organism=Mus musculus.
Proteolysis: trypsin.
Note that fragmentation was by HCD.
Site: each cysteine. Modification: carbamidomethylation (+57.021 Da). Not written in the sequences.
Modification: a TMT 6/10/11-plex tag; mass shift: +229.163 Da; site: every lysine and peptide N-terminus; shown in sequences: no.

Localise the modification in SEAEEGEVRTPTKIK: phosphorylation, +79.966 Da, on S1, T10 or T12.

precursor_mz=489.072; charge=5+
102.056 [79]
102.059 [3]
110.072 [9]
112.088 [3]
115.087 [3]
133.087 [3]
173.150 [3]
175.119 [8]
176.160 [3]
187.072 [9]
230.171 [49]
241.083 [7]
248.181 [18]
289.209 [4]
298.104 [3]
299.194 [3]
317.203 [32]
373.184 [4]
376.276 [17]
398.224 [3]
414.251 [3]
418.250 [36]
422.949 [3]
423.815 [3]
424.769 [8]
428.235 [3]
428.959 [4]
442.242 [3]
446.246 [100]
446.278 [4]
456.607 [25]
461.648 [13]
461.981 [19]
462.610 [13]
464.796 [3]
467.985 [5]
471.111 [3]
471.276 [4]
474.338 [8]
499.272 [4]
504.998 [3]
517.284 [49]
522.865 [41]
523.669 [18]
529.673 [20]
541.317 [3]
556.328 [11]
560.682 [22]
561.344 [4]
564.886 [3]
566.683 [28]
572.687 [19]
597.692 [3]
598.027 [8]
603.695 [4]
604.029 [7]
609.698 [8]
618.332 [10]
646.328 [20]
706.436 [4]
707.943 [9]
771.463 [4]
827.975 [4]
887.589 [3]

The position is T10, as in SEAEEGEVRT[Phospho]PTKIK. For y4++ at 474.338 and y5++ at 522.865, T10 gives a match and placement on T12 gives none. Looking at b1 at 317.203, b2 at 446.246 and b3 at 517.284, the match is with T10, not with S1.

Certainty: very strong, 99%
Fragment annotation:
* 446.246 = b2
* 102.056 = imm. E
* 230.171 = whole tag
* 517.284 = b3
* 522.865 = y5++
* 418.250 = a2
* 317.203 = b1
* 646.328 = b4
* 376.276 = y1
* 556.328 = y10+++
* 618.332 = a4
* 474.338 = y4++
* 289.209 = a1
* 499.272 = b3-H2O
* 442.242 = int GEVR
* 423.815 = y3++
* 112.088 = imm. R-NH3
* 428.235 = b2-H2O